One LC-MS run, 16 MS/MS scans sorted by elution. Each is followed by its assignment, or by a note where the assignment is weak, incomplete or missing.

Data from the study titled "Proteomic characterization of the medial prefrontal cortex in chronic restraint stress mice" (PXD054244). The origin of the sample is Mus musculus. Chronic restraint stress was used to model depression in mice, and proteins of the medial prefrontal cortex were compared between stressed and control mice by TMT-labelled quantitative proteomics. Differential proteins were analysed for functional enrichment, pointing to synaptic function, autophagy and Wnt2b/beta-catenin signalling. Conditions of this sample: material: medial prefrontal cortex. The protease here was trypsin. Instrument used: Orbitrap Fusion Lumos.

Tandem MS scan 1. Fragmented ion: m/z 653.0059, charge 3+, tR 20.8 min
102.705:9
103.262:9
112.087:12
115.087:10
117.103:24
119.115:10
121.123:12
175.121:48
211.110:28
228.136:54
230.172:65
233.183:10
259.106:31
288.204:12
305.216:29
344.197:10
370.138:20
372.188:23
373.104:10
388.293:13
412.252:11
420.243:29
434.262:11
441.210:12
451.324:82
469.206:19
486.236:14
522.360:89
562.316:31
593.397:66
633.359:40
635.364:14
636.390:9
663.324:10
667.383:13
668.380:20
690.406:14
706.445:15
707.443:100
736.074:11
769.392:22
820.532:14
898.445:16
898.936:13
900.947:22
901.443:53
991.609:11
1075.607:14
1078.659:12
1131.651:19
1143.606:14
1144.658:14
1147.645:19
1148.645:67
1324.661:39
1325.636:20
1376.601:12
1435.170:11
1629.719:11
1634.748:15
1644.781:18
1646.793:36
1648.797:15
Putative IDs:
#1 [TMTpro]-DAAAPC[Carbamidomethyl]EDK[TMTpro]SER	70%
#2 anything else	30%
Fragment annotation: 175.121 = y1, 412.252 = y4²⁺, 1324.661 = y8, 769.392 = y11²⁺, 420.243 = b1, 562.316 = b3, 633.359 = b4, 112.087 = R-NH3 immonium, 305.216 = whole tag

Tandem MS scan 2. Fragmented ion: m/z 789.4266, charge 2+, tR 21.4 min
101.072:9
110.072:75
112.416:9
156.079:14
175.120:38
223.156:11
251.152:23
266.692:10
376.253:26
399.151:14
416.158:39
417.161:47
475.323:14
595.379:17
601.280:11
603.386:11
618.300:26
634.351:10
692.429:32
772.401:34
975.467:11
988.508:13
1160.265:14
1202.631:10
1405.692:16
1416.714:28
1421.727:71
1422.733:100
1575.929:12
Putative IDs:
#1 [TMTpro]-AVQTQQPC[Carbamidomethyl]SVR	85%
#2 anything else	15%
Modifications: a TMTpro tag on the N-terminus and carbamidomethylation on C8
Calculated mass: 1576.8316 Da
Source protein: Serine/threonine-protein kinase WNK2 (Wnk2, Q3UH66)
Location: 1939-1949
Species: Mus musculus
Fragment annotation: 175.120 = y1, 618.300 = y5, 975.467 = y8, 376.253 = b1, 475.323 = b2, 603.386 = b3, 601.280 = y5-NH3, 101.072 = Q immonium

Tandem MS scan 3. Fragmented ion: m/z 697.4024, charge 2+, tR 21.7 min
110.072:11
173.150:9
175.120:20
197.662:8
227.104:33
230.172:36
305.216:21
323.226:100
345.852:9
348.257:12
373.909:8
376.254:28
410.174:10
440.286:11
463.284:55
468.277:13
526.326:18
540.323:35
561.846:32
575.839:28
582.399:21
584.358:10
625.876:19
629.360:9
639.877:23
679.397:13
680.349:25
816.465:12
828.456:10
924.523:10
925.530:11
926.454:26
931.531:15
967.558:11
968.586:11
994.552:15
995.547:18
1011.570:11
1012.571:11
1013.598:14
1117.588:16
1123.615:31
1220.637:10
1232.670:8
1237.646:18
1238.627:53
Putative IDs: no reliable match

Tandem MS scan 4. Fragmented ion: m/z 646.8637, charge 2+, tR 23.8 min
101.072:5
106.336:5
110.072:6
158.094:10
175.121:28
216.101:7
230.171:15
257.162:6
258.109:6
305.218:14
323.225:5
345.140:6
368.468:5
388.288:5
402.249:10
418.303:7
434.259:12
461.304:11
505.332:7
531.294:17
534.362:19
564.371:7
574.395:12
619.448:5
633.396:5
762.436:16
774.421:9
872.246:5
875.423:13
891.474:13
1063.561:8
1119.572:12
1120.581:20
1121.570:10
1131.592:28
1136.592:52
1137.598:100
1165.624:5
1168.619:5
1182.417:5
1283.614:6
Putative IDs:
#1 [TMTpro]-LSQEEQVR	85%
#2 anything else	15%
Modifications: a TMTpro tag on the N-terminus
Calculated mass: 1291.7057 Da
Source protein: PH and SEC7 domain-containing protein 1 (Psd, Q5DTT2)
Location: 898-905
Species: Mus musculus
Fragment annotation: 175.121 = y1, 402.249 = y3, 531.294 = y4, 875.423 = y7, 418.303 = b1, 505.332 = b2, 633.396 = b3, 762.436 = b4, 891.474 = b5, 158.094 = y1-NH3, 257.162 = y2-NH3, 101.072 = Q immonium, 305.218 = whole tag

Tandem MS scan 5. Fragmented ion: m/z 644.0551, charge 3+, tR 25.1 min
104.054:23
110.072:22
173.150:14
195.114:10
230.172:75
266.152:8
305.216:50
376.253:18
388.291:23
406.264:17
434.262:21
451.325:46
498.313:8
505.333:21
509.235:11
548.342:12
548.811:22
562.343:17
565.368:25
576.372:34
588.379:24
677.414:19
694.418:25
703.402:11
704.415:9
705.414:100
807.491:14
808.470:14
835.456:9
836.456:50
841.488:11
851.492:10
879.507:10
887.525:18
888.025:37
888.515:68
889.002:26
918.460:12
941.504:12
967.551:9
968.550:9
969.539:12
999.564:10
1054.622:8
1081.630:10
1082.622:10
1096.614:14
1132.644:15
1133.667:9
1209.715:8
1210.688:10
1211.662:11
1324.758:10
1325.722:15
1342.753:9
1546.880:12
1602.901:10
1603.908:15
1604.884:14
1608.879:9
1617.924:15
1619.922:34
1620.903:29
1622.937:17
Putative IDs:
#1 [TMTpro]-EK[TMTpro]EQLENK[TMTpro]	90%
Modifications: a TMTpro tag on the N-terminus, a TMTpro tag on K2 and a TMTpro tag on K8
Calculated mass: 1929.1353 Da
Source protein: Calcium homeostasis modulator protein 5 (Calhm5, Q8R100)
Location: 222-229
Species: Mus musculus
Fragment annotation: 451.325 = y1, 565.368 = y2, 694.418 = y3, 807.491 = y4, 434.262 = b1, 498.313 = b3²⁺, 562.343 = b4²⁺, 548.342 = y2-NH3, 406.264 = a1, 305.216 = whole tag
Probably co-isolated: [TMTpro]-TVAEMPPAQDHK[TMTpro] [z=3] - 505.333 = b2, 576.372 = b3, 705.414 = b4, 836.456 = b5, 999.564 = y6, 1096.614 = y7

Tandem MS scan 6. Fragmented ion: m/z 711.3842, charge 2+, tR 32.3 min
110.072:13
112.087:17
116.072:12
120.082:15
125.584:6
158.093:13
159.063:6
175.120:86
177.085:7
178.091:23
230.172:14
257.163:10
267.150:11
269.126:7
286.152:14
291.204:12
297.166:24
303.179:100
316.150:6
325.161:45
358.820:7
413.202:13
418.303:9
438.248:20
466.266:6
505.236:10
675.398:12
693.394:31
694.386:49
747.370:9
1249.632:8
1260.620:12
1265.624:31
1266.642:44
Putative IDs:
#1 [TMTpro]-LQELESDQR	80%
#2 anything else	20%
Fragment annotation: 175.120 = y1, 303.179 = y2, 505.236 = y4, 747.370 = y6, 418.303 = b1, 675.398 = b3, 158.093 = y1-NH3, 286.152 = y2-NH3, 112.087 = R-NH3 immonium

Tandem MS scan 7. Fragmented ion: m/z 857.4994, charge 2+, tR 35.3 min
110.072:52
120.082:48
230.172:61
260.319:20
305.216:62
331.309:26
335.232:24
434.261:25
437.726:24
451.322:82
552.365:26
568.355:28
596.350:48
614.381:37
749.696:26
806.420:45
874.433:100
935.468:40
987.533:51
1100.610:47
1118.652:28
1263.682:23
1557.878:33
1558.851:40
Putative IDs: no peptide assigned

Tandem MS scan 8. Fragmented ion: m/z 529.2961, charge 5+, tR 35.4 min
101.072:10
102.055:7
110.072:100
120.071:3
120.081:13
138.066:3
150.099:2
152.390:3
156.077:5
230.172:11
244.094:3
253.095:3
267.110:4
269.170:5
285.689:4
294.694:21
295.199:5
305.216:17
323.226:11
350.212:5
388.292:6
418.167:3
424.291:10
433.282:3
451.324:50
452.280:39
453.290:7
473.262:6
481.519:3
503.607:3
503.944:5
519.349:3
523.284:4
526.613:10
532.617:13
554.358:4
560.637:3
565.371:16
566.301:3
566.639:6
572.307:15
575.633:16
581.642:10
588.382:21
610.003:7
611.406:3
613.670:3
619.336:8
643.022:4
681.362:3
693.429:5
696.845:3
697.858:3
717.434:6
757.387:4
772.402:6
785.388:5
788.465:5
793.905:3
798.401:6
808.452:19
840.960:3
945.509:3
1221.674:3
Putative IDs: not identified

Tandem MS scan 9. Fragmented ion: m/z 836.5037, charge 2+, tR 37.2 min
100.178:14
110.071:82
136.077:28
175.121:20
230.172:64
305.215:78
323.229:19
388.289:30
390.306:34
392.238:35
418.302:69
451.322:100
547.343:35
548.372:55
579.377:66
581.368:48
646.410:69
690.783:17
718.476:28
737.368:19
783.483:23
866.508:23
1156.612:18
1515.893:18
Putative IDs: unidentified

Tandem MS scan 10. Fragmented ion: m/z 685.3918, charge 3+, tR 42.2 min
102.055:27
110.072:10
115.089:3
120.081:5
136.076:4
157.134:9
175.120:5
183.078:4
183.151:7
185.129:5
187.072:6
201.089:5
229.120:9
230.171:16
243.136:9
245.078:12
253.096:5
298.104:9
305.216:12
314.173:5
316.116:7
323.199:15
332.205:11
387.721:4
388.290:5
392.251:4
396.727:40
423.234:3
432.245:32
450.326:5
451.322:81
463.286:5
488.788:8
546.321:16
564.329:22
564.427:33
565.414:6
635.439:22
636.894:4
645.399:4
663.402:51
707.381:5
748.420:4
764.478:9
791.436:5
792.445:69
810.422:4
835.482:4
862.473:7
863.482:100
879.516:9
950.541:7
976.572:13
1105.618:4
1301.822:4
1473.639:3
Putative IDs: unidentified

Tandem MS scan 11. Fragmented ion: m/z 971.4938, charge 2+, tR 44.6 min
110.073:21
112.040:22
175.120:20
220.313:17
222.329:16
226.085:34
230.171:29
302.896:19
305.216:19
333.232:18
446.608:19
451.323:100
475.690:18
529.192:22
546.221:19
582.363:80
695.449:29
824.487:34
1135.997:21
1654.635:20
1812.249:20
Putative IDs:
#1 [Acetyl]-SNSNTTQETLEIMK[TMTpro]	90%
Modifications: acetylation on the N-terminus and a TMTpro tag on K14
Calculated mass: 1940.9686 Da
Source protein: R3H domain-containing protein 2 (R3hdm2, Q80TM6)
Location: 2-15
Species: Mus musculus
Fragment annotation: 451.323 = y1, 582.363 = y2, 695.449 = y3, 824.487 = y4, 546.221 = b5, 226.085 = b2-H2O, 529.192 = b5-NH3, 305.216 = whole tag

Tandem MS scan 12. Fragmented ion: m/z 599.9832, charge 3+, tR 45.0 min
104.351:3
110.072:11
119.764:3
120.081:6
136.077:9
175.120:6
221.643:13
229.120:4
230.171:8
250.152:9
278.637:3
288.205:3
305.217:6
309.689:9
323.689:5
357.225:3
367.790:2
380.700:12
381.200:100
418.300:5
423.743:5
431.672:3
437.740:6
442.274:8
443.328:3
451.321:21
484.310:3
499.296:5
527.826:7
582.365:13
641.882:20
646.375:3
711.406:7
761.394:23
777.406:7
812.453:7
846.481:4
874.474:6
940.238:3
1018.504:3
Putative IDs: no peptide assigned

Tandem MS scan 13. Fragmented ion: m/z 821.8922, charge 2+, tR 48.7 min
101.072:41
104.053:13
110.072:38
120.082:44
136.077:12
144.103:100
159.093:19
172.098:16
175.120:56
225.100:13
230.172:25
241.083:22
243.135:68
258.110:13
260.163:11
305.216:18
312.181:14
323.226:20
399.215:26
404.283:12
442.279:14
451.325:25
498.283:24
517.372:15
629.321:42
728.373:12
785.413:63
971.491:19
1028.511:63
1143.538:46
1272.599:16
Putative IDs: no reliable match

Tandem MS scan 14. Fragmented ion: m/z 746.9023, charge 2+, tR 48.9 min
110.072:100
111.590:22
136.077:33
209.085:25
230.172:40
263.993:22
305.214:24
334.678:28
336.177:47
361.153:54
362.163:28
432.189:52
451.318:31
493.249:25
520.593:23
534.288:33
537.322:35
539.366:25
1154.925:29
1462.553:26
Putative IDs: no reliable match

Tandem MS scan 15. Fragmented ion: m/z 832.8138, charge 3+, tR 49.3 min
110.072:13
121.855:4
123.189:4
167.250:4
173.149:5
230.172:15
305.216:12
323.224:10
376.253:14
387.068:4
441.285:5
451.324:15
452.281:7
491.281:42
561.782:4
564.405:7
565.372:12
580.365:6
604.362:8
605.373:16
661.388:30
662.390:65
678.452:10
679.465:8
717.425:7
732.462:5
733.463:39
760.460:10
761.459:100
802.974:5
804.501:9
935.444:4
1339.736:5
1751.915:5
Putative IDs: no peptide assigned

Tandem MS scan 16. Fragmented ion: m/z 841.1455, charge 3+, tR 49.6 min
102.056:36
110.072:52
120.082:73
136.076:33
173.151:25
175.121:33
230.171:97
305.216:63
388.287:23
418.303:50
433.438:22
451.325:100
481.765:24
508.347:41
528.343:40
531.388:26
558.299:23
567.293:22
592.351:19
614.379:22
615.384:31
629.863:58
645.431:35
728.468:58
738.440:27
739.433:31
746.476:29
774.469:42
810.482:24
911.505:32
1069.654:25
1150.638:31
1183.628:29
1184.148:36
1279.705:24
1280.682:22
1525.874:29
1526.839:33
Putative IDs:
#1 [TMTpro]-LLNEVQQLEESTK[TMTpro]PER	90%
Modifications: a TMTpro tag on the N-terminus and a TMTpro tag on K13
Calculated mass: 2520.4045 Da
Source protein: DNA repair protein XRCC4 (Xrcc4, Q924T3)
Location: 197-212
Species: Mus musculus
Fragment annotation: 175.121 = y1, 418.303 = b1, 531.388 = b2, 645.431 = b3, 774.469 = b4, 746.476 = a4, 102.056 = E immonium, 305.216 = whole tag